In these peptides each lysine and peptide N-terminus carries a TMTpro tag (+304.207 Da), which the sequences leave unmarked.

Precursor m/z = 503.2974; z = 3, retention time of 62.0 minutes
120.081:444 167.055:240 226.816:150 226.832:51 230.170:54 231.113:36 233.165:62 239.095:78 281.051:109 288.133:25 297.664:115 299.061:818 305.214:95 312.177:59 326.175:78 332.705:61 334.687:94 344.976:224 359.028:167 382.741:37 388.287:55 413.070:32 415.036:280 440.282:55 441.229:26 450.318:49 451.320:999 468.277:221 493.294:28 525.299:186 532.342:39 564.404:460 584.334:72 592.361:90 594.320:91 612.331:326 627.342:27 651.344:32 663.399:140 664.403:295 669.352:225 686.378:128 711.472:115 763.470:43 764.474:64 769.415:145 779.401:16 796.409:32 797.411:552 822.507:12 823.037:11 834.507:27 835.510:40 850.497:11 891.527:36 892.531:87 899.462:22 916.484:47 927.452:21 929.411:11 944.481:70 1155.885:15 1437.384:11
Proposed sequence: YGSGQFLK [99%]
Modifications: only the fixed ones | Formula: C58[13C]14H112N12[15N]4O18 | Theoretical neutral mass: 1506.8692 Da | Matched intensity: 51% | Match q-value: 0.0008 | Protein: Stress response protein (yhbH, Q6MR69) | Location: 323-330 | Taxon: Bdellovibrio bacteriovorus | Residues whose order the peaks leave open: none
Annotation:
120.081,Imm-F
305.214,cleaved tag
440.282,a1
451.320,y1
468.277,b1
525.299,b2
564.404,y2
584.334,a3
594.320,b3-H2O
612.331,b3
651.344,b4-H2O
669.352,b4
711.472,y3
769.415,a5
779.401,b5-H2O
797.411,b5
822.507,y4-NH3
916.484,a6
927.452,b6-NH3
944.481,b6

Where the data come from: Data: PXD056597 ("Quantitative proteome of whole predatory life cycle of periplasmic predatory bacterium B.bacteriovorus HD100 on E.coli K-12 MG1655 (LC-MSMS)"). Biological source: Bdellovibrio bacteriovorus HD100. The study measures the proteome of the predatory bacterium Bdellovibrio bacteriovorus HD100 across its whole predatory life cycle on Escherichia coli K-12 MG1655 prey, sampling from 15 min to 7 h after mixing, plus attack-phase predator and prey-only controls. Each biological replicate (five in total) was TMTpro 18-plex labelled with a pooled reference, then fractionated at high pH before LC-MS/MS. Cell pellets boiled in SDS/DTT, SP3 cleanup, trypsin digestion, TMTpro 18-plex labelling with pooled reference, high-pH reversed-phase prefractionation into 9 pools, nano-LC C18 DDA on Orbitrap with HCD. Recorded for this sample: strain: HD100 and K-12 MG1655; material: cell pellet; genotype: wild type; medium: Ca/HEPES buffer. Protein digestion was performed with trypsin. The instrument was Orbitrap Fusion Lumos.